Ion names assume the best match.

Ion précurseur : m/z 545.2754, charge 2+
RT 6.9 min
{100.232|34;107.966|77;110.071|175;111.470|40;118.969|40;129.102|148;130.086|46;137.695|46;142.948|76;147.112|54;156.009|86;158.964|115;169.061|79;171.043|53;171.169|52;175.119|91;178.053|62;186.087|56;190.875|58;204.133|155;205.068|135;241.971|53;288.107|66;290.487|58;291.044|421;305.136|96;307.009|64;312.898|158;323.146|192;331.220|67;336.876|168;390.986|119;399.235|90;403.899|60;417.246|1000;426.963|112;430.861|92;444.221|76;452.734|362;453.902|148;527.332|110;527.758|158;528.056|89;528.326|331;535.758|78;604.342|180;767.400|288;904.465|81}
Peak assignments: 147.112 (y(1)), 204.133 (y(2)), 604.342 (y(6)), 767.400 (y(7)), 904.465 (y(8)), 452.734 (y(8)^2), 186.087 (b(2)), 323.146 (b(3)), 129.102 (y(1)-H2O), 130.086 (y(1)-NH3), 444.221 (y(8)-NH3^2), 169.061 (b(2)-NH3), 305.136 (b(3)-H2O), 110.071 (imm H)
Assignment: GQHYSGQKGK
Reliability: confident, 99%
PTMs: none
Formula: C46H72N16O15
Calculated monoisotopic mass: 1088.5363 Da
Error: -0.1 ppm
Bond coverage: 5 of 9
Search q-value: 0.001
Protein's organism: Homo sapiens
Residues whose order the peaks leave open: G1-Q2, S5-K8

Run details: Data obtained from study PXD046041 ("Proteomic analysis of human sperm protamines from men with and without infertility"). The sample analysed here came from Homo sapiens. Recorded for this sample: material: sperm; extract: acid-extracted protamines, gel bands of protamine 1 and 2. Digestion was done with trypsin. Measurements were performed with Orbitrap Fusion Lumos as the instrument.